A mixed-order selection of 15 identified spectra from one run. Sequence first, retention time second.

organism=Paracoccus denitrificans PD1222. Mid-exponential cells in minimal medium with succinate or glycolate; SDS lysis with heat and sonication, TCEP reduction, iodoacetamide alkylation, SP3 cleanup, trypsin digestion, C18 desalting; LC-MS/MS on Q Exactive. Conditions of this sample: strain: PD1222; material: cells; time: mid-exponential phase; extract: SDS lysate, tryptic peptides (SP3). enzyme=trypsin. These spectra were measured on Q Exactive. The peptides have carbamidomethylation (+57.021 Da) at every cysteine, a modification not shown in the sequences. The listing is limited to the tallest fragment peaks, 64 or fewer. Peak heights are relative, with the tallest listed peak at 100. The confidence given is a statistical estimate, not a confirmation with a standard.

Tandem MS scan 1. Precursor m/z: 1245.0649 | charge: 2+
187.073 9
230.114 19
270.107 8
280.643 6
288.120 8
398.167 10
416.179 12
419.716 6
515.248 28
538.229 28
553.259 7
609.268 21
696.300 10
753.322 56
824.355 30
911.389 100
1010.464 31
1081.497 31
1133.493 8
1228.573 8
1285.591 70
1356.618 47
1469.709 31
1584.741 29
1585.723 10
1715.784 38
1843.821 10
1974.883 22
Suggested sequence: GETQVMQMDLAGFAVSAGSACSSGK
Confidence: high
Also possible: none
Peak assignments: y5 (538.229), y6 (609.268), y7 (696.300), y8 (753.322), y9 (824.355), y10 (911.389), y11 (1010.464), y12 (1081.497), y13 (1228.573), y14 (1285.591), y15 (1356.618), y16 (1469.709), y17 (1584.741), y18 (1715.784), y19 (1843.821), y20 (1974.883), b2 (187.073), b3 (288.120), b4 (416.179), b5 (515.248), b10 (1133.493), b3-H2O (270.107), b4-H2O (398.167), int TQ (230.114)
tR = 93.9 min

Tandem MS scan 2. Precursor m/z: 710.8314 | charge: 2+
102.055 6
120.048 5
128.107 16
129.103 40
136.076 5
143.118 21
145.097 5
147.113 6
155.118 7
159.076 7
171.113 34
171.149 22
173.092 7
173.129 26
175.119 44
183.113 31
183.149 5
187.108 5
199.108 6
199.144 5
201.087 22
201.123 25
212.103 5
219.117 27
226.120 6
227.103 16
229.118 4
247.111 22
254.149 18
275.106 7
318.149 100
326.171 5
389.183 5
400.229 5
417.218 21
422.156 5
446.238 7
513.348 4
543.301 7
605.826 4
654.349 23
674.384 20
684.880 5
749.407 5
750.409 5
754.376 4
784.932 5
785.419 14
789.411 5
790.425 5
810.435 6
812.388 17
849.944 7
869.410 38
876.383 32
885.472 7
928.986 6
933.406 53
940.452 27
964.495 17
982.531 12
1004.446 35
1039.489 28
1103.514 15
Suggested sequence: AVM[+15.9949]VAGPAM[+15.9949]DAAER
Confidence: high
Also possible: none
Peak assignments: y1 (175.119), y4 (446.238), y8 (876.383), y9 (933.406), y10 (1004.446), y11 (1103.514), b2 (171.113), b3 (318.149), b4 (417.218), y8-CH4SO (812.388), y9-CH4SO (869.410), y10-CH4SO (940.452), b3-CH4SO (254.149), a2 (143.118), int AGP (226.120), Imm-E (102.055)
tR = 49.1 min

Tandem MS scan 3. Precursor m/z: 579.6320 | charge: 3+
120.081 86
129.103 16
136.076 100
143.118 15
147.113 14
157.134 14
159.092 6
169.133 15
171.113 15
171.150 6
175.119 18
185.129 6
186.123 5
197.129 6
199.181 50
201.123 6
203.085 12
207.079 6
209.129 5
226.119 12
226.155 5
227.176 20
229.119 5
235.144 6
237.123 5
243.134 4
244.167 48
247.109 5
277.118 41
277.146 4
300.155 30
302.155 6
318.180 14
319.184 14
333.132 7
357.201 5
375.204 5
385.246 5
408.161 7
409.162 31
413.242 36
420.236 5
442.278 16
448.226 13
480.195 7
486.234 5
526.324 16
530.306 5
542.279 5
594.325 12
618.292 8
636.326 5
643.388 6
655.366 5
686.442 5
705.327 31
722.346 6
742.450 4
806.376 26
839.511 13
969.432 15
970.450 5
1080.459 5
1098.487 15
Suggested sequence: IIADIIEYTSNEMPK
Confidence: high
Also possible: none
Peak assignments: y1 (147.113), y2 (244.167), y3 (375.204), y5 (618.292), y6 (705.327), y7 (806.376), y8 (969.432), y9 (1098.487), b2 (227.176), b4 (413.242), b5 (526.324), y1-H2O (129.103), y2-H2O (226.155), y4-H2O (486.234), y9-H2O (1080.459), a2 (199.181), a4 (385.246), int IA-CO (157.134), int IA (185.129), int DI-CO (201.123), int DI (229.119), int IE (243.134), int IAD (300.155), Imm-Y (136.076)
tR = 94.9 min

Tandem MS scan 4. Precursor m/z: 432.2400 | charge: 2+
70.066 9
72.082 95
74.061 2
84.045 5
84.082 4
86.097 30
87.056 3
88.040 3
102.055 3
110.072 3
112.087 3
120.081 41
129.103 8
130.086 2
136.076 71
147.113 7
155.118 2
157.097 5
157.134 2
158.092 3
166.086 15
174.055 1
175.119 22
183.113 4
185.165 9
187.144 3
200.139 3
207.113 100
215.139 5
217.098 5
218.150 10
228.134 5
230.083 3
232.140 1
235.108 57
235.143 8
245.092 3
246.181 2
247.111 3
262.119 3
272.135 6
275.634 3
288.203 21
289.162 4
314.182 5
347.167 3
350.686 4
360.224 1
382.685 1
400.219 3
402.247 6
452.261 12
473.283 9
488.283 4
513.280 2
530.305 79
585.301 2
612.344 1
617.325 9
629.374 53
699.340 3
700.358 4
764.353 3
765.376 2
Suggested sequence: AYVGALNR
Confidence: high
Also possible: none
Peak assignments: y1 (175.119), y2 (289.162), y3 (402.247), y4 (473.283), y5 (530.305), y6 (629.374), b2 (235.108), y1-NH3 (158.092), y2-NH3 (272.135), y5-NH3 (513.280), y6-NH3 (612.344), b2-H2O (217.098), a2 (207.113), int VG-CO (129.103), int VG (157.097), int LN-CO (200.139), int LN (228.134), Imm-V (72.082), Imm-L/I (86.097), Imm-N (87.056), Imm-R-NH3 (112.087), Imm-Y (136.076)
tR = 25.0 min

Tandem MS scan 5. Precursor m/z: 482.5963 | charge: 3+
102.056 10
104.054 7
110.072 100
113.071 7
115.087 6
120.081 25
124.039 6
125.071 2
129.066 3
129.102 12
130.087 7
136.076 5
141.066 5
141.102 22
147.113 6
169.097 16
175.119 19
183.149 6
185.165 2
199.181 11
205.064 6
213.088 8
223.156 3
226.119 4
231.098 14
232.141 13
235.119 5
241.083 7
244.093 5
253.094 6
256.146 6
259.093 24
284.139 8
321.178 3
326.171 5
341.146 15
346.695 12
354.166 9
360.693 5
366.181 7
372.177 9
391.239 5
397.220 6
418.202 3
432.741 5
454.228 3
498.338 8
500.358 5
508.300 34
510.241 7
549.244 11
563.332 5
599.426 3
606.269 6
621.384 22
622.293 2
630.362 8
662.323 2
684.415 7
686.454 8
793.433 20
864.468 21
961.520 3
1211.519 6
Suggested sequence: EELLPAGDLPHVR
Confidence: high
Also possible: none
Peak assignments: y1 (175.119), y4 (508.300), y5 (621.384), y7 (793.433), y7++ (397.220), y8 (864.468), y8++ (432.741), y9 (961.520), b2 (259.093), b3 (372.177), b2-H2O (241.083), b3-H2O (354.166), a1 (102.056), a2 (231.098), int AG (129.066), int PA-CO (141.102), int PA (169.097), int PAG (226.119), int PH (235.119), int AGD (244.093), int DLP (326.171), int PAGD (341.146), int PAGDL (454.228), Imm-H (110.072)
tR = 65.1 min

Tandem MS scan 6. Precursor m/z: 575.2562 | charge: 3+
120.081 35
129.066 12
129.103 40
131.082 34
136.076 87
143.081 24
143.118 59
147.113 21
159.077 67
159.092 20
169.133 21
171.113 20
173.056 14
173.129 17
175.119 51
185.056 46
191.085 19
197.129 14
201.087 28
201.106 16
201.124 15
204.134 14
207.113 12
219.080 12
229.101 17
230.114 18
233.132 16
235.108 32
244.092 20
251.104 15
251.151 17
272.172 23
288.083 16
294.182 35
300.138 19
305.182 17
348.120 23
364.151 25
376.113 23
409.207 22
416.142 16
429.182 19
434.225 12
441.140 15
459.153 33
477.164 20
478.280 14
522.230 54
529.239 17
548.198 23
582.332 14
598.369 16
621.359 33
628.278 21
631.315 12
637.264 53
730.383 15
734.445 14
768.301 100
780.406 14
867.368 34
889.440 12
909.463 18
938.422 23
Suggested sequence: SAAPMAEQAVMDSMER
Confidence: high
Also possible: none
Peak assignments: y1 (175.119), y4 (522.230), y5 (637.264), y6 (768.301), y7 (867.368), y8 (938.422), b2 (159.077), b3 (230.114), b6 (529.239), a2 (131.082), int APM (300.138), int SME (348.120), int PMAE (429.182), int PMAEQA (628.278)
Looks chimeric with: DGDQIVIDFK, 2+, precursor 575.29. Ions: y1 (147.113), b2 (173.056), b3 (288.083), y2 (294.182), y3 (409.207), b4 (416.142), y5 (621.359), y6 (734.445)
tR = 69.8 min

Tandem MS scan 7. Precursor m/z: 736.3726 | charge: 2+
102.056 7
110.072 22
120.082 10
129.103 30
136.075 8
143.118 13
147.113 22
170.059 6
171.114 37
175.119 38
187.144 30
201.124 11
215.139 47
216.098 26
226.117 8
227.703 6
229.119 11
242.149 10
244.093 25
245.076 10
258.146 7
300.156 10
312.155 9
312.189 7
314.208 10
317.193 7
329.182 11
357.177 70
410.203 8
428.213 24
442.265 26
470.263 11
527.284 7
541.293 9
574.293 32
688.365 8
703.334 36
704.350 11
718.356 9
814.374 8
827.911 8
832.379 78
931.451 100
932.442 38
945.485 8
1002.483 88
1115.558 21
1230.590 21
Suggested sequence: LGADLAVEEGAEAAR
Confidence: high
Also possible: none
Peak assignments: y1 (175.119), y3 (317.193), y6 (574.293), y7 (703.334), y8 (832.379), y9 (931.451), y10 (1002.483), y11 (1115.558), y12 (1230.590), b2 (171.114), b3 (242.149), b4 (357.177), b5 (470.263), b6 (541.293), y8-H2O (814.374), a2 (143.118), a4 (329.182), a5 (442.265), int DL-CO (201.124), int DL (229.119), int GAD (244.093), int ADL (300.156), Imm-E (102.056)
tR = 56.2 min

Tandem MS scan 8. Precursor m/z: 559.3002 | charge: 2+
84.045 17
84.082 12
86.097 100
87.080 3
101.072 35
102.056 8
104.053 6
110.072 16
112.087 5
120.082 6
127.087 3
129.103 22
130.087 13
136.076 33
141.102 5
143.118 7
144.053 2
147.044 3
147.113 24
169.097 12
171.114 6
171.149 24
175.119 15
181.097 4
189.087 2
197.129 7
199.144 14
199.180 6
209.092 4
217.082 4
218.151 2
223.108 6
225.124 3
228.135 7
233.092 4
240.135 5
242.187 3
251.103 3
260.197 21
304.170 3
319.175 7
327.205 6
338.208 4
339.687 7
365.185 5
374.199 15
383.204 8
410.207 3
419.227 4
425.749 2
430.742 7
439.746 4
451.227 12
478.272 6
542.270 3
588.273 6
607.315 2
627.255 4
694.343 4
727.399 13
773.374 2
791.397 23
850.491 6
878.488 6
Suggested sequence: VVQPSELM[+15.9949]AK
Confidence: high
Also possible: none
Peak assignments: y1 (147.113), y2 (218.151), y3 (365.185), y4 (478.272), y5 (607.315), y6 (694.343), y7 (791.397), b2 (199.144), b3 (327.205), y1-H2O (129.103), y1-NH3 (130.087), y7-CH4SO (727.399), y8-H2O++ (451.227), a2 (171.149), Imm-E-H2O (84.045), Imm-K-NH3 (84.082), Imm-L/I (86.097), Imm-Q (101.072), Imm-E (102.056), Imm-M (104.053)
tR = 43.5 min

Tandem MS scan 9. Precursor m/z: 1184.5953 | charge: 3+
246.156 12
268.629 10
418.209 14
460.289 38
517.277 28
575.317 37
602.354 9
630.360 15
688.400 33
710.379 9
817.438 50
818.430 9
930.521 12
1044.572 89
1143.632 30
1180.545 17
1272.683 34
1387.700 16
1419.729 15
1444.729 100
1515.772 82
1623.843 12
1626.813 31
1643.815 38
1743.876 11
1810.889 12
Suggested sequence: FGVNVIPHTQAATTWGEVQAGDEVNLEIDTLAR
Confidence: high
Also possible: none
Peak assignments: y2 (246.156), y4 (460.289), y5 (575.317), y6 (688.400), y7 (817.438), y8 (930.521), y9 (1044.572), y10 (1143.632), y11 (1272.683), y12 (1387.700), y13 (1444.729), y14 (1515.772), y15 (1643.815), b4 (418.209), b5 (517.277), b6 (630.360), b15 (1623.843), y15-NH3 (1626.813), b7-NH3 (710.379), b14-H2O (1419.729)
tR = 110.7 min

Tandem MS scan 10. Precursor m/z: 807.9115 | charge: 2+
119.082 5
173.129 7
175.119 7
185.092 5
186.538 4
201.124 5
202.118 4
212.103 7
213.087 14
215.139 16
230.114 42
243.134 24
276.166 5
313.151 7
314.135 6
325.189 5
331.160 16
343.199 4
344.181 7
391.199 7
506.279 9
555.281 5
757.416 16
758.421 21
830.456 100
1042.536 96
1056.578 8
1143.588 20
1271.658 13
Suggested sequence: LETQTPDPQVMVTR
Confidence: high
Also possible: none
Peak assignments: y1 (175.119), y2 (276.166), y4 (506.279), y7 (830.456), y9 (1042.536), y10 (1143.588), b2 (243.134), b3 (344.181), b5-H2O (555.281), a2 (215.139), int VT-CO (173.129), int PD-CO (185.092), int VT (201.124), int TQ-CO (202.118), int TQ-H2O (212.103), int PD (213.087), int TQ (230.114), int TQT-H2O (313.151), int TPD (314.135), int PQV (325.189), int TQT (331.160)
tR = 50.8 min

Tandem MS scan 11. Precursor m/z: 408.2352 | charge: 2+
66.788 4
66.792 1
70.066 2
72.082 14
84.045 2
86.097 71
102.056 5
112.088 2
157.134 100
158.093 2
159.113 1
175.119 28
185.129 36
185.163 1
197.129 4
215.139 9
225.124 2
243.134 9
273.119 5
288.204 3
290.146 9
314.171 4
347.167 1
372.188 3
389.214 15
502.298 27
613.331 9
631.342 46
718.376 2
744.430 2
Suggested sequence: ALELVDR
Confidence: high
Also possible: none
Peak assignments: y1 (175.119), y2 (290.146), y3 (389.214), y4 (502.298), y5 (631.342), y6 (744.430), b2 (185.129), b3 (314.171), y1-NH3 (158.093), y2-NH3 (273.119), y3-NH3 (372.188), y5-H2O (613.331), a2 (157.134), int LE-CO (215.139), int LE-H2O (225.124), int LE (243.134), Imm-V (72.082), Imm-E-H2O (84.045), Imm-L/I (86.097), Imm-E (102.056), Imm-R-NH3 (112.088)
tR = 37.3 min

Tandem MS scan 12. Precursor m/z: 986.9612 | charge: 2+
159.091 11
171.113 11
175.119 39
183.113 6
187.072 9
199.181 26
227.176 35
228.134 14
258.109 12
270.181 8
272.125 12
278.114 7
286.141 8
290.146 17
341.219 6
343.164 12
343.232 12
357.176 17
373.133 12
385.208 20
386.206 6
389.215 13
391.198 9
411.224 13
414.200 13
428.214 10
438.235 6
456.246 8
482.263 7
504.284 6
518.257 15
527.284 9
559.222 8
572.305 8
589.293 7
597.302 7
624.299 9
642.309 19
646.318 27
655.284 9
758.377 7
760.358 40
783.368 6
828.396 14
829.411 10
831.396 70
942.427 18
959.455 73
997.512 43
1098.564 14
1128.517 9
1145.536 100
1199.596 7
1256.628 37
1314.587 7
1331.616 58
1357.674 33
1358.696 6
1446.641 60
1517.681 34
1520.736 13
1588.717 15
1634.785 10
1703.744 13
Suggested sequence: LGVDAADWWQANGAEVDR
Confidence: high
Also possible: none
Peak assignments: y1 (175.119), y2 (290.146), y3 (389.215), y4 (518.257), y5 (589.293), y6 (646.318), y7 (760.358), y8 (831.396), y9 (959.455), y10 (1145.536), y11 (1331.616), y12 (1446.641), y13 (1517.681), y14 (1588.717), y15 (1703.744), b2 (171.113), b3 (270.181), b4 (385.208), b5 (456.246), b6 (527.284), b7 (642.309), b8 (828.396), y9-NH3 (942.427), y10-NH3 (1128.517), y11-NH3 (1314.587), b5-H2O (438.235), b7-H2O (624.299), int DA (187.072), int DAA (258.109), int GVD (272.125), int VDA (286.141), int GVDA (343.164), int VDAA (357.176), int DAAD (373.133), Imm-W (159.091)
Looks chimeric with: LIINYTGTTPAAWNDPVK, 2+, precursor 987.52. Ions: b2 (227.176), y3 (343.232), y5 (572.305), y9 (997.512), y10 (1098.564), y12 (1256.628), y13 (1357.674), y14 (1520.736), y15 (1634.785)
tR = 87.2 min

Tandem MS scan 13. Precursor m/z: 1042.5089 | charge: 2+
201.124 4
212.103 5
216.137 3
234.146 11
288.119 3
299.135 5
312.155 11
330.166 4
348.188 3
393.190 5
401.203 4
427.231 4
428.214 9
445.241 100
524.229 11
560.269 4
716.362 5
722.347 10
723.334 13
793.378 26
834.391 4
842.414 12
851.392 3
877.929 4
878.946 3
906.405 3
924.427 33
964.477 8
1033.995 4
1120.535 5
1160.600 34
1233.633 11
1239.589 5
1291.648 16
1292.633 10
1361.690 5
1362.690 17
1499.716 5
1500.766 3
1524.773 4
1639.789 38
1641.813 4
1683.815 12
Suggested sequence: LSEAPSHAMPVLQYDPNSK
Confidence: high
Also possible: none
Peak assignments: y2 (234.146), y3 (348.188), y4 (445.241), y5 (560.269), y6 (723.334), y7 (851.392), y8 (964.477), y10 (1160.600), y11 (1291.648), y12 (1362.690), y15 (1683.815), y15++ (842.414), y16++ (877.929), b2 (201.124), b3 (330.166), b4 (401.203), b7 (722.347), b8 (793.378), b9 (924.427), b11 (1120.535), b12 (1233.633), b13 (1361.690), b14 (1524.773), b15 (1639.789), y2-H2O (216.137), y4-H2O (427.231), y4-NH3 (428.214), b3-H2O (312.155), b9-H2O (906.405), prec-NH3++ (1033.995), int PN (212.103), int SEA (288.119), int PNS (299.135), int APSH (393.190), int PSHAM (524.229), int PVLQYD (716.362)
tR = 57.0 min

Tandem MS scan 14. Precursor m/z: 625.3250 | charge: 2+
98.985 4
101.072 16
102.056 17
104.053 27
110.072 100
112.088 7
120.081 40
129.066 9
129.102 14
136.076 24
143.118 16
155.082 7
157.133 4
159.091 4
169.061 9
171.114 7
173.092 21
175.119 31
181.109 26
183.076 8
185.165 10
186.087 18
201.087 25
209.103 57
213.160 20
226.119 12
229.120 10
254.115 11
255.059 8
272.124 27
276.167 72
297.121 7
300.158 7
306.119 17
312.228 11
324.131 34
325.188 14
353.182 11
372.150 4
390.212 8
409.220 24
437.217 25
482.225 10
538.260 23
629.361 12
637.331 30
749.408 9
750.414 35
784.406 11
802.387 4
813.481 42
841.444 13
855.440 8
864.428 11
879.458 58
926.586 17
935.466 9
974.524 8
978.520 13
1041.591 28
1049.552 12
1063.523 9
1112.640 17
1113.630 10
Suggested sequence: EAAVELVEYAR
Confidence: high
Also possible: none
Peak assignments: y1 (175.119), y3 (409.220), y4 (538.260), y5 (637.331), y6 (750.414), y7 (879.458), y8 (978.520), b2 (201.087), b3 (272.124), b2-H2O (183.076), b3-H2O (254.115), b4-H2O (353.182), b5-H2O (482.225), a1 (102.056), a2 (173.092), int AVE (300.158), Imm-R-NH3 (112.088), Imm-Y (136.076)
Looks chimeric with: HADLPILVDTR, 2+, precursor 625.35. Ions: b2 (209.103), y2 (276.167), b3 (324.131), b4 (437.217), y7 (813.481), b9 (974.524), y9 (1041.591)
tR = 60.8 min

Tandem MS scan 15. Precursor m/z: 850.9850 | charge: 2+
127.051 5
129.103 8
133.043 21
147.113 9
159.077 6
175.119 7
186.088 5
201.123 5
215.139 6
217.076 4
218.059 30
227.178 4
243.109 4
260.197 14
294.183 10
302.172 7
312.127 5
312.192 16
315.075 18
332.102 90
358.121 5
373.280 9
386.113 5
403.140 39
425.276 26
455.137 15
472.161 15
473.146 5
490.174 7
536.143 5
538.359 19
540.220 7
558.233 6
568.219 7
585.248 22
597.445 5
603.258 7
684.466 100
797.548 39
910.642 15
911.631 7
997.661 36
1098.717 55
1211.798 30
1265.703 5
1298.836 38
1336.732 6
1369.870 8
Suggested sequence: CGNASLTSIIPTLLLK
Confidence: high
Also possible: none
Peak assignments: y1 (147.113), y2 (260.197), y3 (373.280), y6 (684.466), y7 (797.548), y8 (910.642), y9 (997.661), y10 (1098.717), y11 (1211.798), y12 (1298.836), y13 (1369.870), b2 (218.059), b3 (332.102), b4 (403.140), b5 (490.174), b6 (603.258), y1-H2O (129.103), b3-NH3 (315.075), b4-NH3 (386.113), b5-H2O (472.161), b5-NH3 (473.146), b6-H2O (585.248), a1 (133.043), int AS (159.077), int NA (186.088), int SL (201.123), int LT (215.139), int II (227.178), int GNA (243.109), int IPT-H2O (294.183), int SLT (302.172), int IPT (312.192), int IIPT (425.276), int PTLLL (538.359)
tR = 128.1 min